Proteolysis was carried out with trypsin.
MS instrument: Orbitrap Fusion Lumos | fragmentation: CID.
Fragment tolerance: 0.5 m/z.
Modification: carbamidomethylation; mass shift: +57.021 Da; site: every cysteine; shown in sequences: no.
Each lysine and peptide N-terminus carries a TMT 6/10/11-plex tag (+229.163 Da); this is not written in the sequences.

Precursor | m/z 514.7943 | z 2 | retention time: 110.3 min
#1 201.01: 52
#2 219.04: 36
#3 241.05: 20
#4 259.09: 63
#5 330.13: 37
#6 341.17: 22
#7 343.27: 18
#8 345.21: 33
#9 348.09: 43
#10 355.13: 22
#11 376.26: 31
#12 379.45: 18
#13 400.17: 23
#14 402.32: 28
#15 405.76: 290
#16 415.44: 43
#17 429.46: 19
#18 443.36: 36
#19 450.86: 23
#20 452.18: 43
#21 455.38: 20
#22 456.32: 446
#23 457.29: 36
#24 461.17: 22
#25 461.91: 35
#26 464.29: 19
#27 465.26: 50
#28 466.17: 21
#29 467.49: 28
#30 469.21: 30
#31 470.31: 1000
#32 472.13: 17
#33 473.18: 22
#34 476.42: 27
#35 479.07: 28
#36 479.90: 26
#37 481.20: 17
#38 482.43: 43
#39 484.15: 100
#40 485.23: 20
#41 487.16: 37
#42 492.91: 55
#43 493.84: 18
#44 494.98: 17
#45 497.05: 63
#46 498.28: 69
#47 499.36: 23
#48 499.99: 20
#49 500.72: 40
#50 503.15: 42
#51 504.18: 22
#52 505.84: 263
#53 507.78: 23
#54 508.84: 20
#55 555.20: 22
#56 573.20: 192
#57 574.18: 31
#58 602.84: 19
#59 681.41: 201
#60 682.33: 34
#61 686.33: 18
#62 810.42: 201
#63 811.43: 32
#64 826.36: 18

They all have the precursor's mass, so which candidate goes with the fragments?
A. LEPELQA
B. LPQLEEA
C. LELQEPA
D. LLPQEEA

Candidate D. Matched b and y ion counts: 4 for A, 7 for B, 3 for C and 9 for D.

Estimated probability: 98%
Ion assignments:
201.01 y2-H2O
219.04 y2
330.13 y3-H2O
348.09 y3
456.32 b2
457.29 b2 isotope
505.84 precursor-H2O²⁺
555.20 y5-H2O
573.20 y5
574.18 y5 isotope
681.41 b4
682.33 b4 isotope
810.42 b5
811.43 b5 isotope